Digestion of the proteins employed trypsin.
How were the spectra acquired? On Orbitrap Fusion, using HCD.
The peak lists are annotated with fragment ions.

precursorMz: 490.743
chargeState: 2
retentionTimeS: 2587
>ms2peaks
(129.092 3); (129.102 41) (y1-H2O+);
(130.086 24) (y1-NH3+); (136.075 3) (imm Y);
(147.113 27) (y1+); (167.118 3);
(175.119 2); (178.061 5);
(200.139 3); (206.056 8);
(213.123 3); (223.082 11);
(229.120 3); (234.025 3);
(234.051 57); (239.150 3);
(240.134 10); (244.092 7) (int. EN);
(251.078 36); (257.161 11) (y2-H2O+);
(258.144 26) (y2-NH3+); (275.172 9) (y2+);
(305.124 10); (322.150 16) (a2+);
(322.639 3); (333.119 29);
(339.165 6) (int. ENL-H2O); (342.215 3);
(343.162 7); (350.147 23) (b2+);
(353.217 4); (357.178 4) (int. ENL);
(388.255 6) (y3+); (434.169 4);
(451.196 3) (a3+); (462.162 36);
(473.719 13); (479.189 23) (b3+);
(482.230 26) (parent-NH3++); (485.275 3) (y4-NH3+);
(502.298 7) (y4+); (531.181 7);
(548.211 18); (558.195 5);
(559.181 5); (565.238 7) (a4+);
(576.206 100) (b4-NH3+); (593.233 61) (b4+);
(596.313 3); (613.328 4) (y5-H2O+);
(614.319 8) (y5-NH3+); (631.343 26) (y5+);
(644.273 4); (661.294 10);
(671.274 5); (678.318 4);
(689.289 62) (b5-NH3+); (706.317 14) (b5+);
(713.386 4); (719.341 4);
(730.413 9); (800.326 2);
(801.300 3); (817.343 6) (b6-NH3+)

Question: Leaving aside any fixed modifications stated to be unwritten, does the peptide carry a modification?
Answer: No modifications to list.

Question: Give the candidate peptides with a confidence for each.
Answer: WYENLQK
Estimated confidence: 98%
Alternatives: none found

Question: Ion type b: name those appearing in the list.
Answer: b2, b3, b4 and b5.

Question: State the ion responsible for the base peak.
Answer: Assignment for m/z 576.206: b4-NH3+, i.e. the first 4 residues (WYEN), charge 1+ after loss of ammonia.

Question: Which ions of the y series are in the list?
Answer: y1, y2, y3, y4 and y5.